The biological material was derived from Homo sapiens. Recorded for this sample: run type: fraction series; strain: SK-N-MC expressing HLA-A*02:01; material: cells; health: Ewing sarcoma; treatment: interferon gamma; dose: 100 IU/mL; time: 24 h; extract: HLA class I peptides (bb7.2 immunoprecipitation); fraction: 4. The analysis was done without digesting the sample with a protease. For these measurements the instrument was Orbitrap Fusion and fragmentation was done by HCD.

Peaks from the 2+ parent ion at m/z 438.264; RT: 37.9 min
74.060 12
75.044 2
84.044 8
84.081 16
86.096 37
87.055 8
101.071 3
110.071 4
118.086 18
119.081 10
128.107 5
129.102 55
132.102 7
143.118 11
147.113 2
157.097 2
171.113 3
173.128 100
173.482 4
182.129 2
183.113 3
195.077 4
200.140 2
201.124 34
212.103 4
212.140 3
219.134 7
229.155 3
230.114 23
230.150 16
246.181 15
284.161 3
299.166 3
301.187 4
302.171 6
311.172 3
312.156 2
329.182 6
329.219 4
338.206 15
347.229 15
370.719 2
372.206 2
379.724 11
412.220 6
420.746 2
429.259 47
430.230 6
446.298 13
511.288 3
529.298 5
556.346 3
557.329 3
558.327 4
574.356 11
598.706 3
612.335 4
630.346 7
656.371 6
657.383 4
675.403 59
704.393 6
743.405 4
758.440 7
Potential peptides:
1. SLTQVTKV (confidence 99%)
Modifications: none | Chemical formula: C38H70N10O13 | Backbone bonds with an ion: 6 of 7 | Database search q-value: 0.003 | Source protein: Ubinuclein-2 (UBN2, Q6ZU65) | Position in protein: 922-929 | Order taken from the database: S1-L2
Explained peaks: a(2) (173.128), y(6) (675.403), parent-H2O++ (429.259), imm. L/I (86.096), b(2) (201.124), internal TQ (230.114), y(1) (118.086), imm. K-NH3 (84.081), internal TK (230.150), y(2) (246.181), y(6)++ (338.206), y(3) (347.229), y(4) (446.298), imm. T (74.060), y(5) (574.356), b(7)++ (379.724), imm. Q-NH3 (84.044), b(7) (758.440), b(6) (630.346), internal TQV (329.182), b(3) (302.171), b(4) (430.230), b(4)-H2O (412.220), b(5) (529.298), internal TQ-H2O (212.103), b(6)-H2O (612.335), y(3)-H2O (329.219), imm. Q (101.071), y(2)-NH3 (229.155), internal TK-H2O (212.140), y(5)-NH3 (557.329), b(2)-H2O (183.113), internal TQV-H2O (311.172), b(3)-H2O (284.161), b(5)-H2O (511.288), y(5)-H2O (556.346), b(7)-H2O++ (370.719)